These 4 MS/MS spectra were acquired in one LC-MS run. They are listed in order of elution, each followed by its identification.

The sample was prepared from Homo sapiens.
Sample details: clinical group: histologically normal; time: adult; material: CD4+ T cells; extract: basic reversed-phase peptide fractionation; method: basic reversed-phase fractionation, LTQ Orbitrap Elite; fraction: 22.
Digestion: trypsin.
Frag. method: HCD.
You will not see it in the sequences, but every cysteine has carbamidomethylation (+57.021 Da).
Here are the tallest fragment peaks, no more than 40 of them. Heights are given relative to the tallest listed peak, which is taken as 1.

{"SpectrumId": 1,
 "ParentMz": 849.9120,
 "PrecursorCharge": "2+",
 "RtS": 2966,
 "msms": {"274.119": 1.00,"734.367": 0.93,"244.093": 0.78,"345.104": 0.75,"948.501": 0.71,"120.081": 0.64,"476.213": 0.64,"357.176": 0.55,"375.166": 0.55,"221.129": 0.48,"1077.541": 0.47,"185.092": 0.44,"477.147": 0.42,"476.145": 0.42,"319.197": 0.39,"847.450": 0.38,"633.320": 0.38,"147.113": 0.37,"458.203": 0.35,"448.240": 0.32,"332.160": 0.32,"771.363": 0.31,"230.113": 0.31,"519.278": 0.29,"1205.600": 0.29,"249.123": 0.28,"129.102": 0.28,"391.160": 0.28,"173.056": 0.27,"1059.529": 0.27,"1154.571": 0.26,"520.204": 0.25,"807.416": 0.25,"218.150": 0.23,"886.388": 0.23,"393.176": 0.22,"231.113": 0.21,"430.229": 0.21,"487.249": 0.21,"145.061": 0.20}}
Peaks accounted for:
147.113,y1 +K
218.150,y2 +A
319.197,y3 +T
448.240,y4 +E
519.278,y5 +A
633.320,y6 +N
734.367,y7 +T
847.450,y8 +I
948.501,y9 +T
1077.541,y10 +E
1205.600,y11 +Q
145.061,b1 +[Carbamyl]-T
393.176,b3 +FT
129.102,y1-H2O
430.229,y4-H2O
1059.529,y10-H2O
274.119,b2-H2O
375.166,b3-H2O
476.213,b4-H2O
221.129,int(FT-CO)
230.113,int(TQ)
231.113,int(FT-H2O)
249.123,int(FT)
120.081,immonium F
Top candidate: [Carbamyl]-TFTTQETITNAETAK
Posterior probability: 0.99
Other contenders: none in contention
Protein's organism: Homo sapiens

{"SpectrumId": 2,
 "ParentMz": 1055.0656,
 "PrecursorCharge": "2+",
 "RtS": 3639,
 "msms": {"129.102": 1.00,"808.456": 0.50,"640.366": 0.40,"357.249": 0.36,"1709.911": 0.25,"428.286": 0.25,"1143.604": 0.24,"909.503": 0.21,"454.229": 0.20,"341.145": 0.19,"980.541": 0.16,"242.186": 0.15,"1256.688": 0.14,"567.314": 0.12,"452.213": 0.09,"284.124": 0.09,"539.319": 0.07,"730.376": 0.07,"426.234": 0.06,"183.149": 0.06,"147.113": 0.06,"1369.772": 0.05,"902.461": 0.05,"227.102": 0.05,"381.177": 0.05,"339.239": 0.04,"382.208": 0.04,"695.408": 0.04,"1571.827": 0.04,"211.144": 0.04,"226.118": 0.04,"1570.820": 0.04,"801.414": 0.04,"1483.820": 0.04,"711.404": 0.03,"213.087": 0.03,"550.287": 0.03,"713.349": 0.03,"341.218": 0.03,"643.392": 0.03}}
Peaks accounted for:
147.113,y1 +K
357.249,y3 +PL
428.286,y4 +A
640.366,y6 +PD
711.404,y7 +A
808.456,y8 +P
909.503,y9 +T
980.541,y10 +A
1143.604,y11 +Y
1256.688,y12 +L
1369.772,y13 +L
1483.820,y14 +N
1709.911,y16 +PE
129.102,y1-H2O
242.186,y2-H2O
339.239,y3-H2O
382.208,b3-H2O
183.149,int(PL-CO)
211.144,int(PL)
213.087,int(PD)
227.102,int(PE)
284.124,int(APD)
341.145,int(PEN)
341.218,int(NLL)
381.177,int(PAPD)
452.213,int(PAPDA)
454.229,int(PENL)
567.314,int(PENLL)
730.376,int(PENLLY)
Top candidate: [Carbamyl]-DLKPENLLYATPAPDAPLK
Posterior probability: 0.98
Other contenders: none in contention
Protein's organism: Homo sapiens

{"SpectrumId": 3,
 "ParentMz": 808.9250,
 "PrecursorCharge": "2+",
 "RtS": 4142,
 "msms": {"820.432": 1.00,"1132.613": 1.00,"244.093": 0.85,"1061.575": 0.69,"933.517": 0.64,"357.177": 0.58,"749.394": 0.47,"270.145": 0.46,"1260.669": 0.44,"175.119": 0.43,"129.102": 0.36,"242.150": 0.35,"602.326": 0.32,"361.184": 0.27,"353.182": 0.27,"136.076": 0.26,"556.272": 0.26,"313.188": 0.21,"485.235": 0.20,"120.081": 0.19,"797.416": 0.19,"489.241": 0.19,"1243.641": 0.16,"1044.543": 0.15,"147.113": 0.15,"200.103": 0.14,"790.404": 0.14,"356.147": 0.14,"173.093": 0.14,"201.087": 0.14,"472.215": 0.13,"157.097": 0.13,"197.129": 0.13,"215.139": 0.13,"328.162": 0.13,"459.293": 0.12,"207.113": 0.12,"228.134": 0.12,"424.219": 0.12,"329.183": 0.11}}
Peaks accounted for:
175.119,y1 +R
361.184,y3 +GE
489.241,y4 +Q
602.326,y5 +L
749.394,y6 +F
820.432,y7 +A
933.517,y8 +I
1061.575,y9 +Q
1132.613,y10 +A
1260.669,y11 +Q
244.093,b2 +[Carbamyl]-AE
357.177,b3 +L
485.235,b4 +Q
556.272,b5 +A
797.416,b7 +QI
472.215,y4-NH3
1044.543,y9-NH3
1243.641,y11-NH3
329.183,a3
200.103,int(QA)
242.150,int(LQ)
313.188,int(LQA)
328.162,int(QAQ)
120.081,immonium F
Top candidate: [Carbamyl]-AELQAQIAFLQGER
Posterior probability: 0.99
Other contenders: none in contention
Protein's organism: Homo sapiens

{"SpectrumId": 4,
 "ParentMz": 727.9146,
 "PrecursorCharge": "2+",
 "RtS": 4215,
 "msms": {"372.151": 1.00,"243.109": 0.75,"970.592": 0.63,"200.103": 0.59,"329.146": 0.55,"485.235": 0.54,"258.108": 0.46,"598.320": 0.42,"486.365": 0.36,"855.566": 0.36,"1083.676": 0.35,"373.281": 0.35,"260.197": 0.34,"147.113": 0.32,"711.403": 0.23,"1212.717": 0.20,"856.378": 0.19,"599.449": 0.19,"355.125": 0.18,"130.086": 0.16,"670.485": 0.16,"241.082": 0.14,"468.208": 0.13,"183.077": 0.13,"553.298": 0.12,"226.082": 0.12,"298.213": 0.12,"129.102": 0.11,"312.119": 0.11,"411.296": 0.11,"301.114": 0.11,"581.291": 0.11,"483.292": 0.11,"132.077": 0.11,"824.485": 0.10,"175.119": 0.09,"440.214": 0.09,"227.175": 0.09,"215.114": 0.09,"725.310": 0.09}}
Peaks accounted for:
147.113,y1 +K
260.197,y2 +L
373.281,y3 +L
486.365,y4 +L
599.449,y5 +L
670.485,y6 +A
855.566,y8 +GQ
970.592,y9 +D
1083.676,y10 +I
1212.717,y11 +E
243.109,b2 +[Carbamyl]-AQ
372.151,b3 +E
485.235,b4 +I
856.378,b8
129.102,y1-H2O
130.086,y1-NH3
226.082,b2-NH3
355.125,b3-NH3
468.208,b4-NH3
215.114,a2
200.103,int(QA)
227.175,int(LL)
258.108,int(QE)
298.213,int(ALL)
301.114,int(DGQ)
411.296,int(ALLL)
Top candidate: [Carbamyl]-AQEIDGQALLLLK
Posterior probability: 0.99
Other contenders: none in contention